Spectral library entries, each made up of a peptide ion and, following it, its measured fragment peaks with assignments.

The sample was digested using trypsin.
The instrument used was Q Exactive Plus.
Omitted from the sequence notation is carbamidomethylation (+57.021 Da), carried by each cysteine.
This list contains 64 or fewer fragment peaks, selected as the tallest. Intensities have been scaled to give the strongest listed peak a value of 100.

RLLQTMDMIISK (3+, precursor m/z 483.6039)
#1 101.071 9% = immonium Q
#2 104.053 37% = immonium M
#3 120.081 82%
#4 129.102 43% = y1-H2O
#5 130.086 19% = y1-NH3
#6 136.075 17%
#7 143.118 13%
#8 145.097 7%
#9 147.112 51% = y1
#10 157.009 6%
#11 159.092 10%
#12 171.113 15%
#13 175.119 12%
#14 184.708 6%
#15 191.081 11%
#16 191.118 28%
#17 199.180 13%
#18 200.139 8%
#19 218.150 9%
#20 227.176 7%
#21 231.113 17%
#22 234.144 19% = y2
#23 239.700 6%
#24 245.027 12%
#25 247.074 17%
#26 249.120 6%
#27 260.195 8%
#28 260.997 11%
#29 270.193 8% = b2
#30 284.195 10%
#31 294.181 28%
#32 347.229 14% = y3
#33 383.277 22% = b3
#34 400.303 15%
#35 412.215 11%
#36 420.095 7%
#37 432.247 7%
#38 441.249 100%
#39 446.269 10%
#40 467.226 9%
#41 472.257 11%
#42 511.335 23% = b4
#43 560.324 8%
#44 569.308 45%
#45 612.382 27% = b5
#46 616.380 10%
#47 671.356 8%
#48 688.903 8%
#49 689.367 7%
#50 690.367 9%
#51 706.378 45% = y6
#52 837.413 9% = y7
#53 851.444 9%
#54 858.441 10% = b7
#55 1229.732 52%
Posterior probability: 99%